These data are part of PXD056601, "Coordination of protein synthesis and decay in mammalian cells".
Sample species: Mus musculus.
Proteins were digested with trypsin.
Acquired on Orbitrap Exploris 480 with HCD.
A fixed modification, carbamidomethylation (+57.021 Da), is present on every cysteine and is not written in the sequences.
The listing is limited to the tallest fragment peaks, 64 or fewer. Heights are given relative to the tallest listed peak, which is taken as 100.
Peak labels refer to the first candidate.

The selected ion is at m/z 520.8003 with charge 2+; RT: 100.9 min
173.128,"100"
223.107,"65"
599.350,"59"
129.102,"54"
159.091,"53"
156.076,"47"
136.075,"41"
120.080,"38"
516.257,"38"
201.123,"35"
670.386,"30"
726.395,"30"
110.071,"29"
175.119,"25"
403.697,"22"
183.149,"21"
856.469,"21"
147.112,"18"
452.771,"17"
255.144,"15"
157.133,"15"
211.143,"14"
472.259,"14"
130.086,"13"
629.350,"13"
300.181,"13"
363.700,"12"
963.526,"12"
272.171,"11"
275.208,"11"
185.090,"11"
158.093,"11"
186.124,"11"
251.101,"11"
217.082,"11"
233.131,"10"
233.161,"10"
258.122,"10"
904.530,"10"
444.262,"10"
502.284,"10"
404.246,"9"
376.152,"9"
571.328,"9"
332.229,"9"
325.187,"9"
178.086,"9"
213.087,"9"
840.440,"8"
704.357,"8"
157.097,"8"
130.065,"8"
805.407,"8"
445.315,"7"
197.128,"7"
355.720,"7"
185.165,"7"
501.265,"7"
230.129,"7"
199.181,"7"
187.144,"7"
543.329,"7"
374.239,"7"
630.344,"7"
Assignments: 175.119 is y(1)+, 599.350 is y(5)+, 300.181 is y(5)++, 670.386 is y(6)+, 856.469 is y(7)+, 158.093 is y(1)-NH3+, 157.133 is a(2)+, 159.091 is W immonium
Proposed sequence: LAWAPLVDR (0.90)
Modifications: none
Precursor mass error: +4.4 ppm
Explained intensity: 19%
Cleavages seen: 4 of 8
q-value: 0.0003
Protein: Major facilitator superfamily domain-containing protein 3 (Mfsd3, Q5U419)
Protein positions: 54-62
Order not shown by the fragments: L1-A2, P5-D8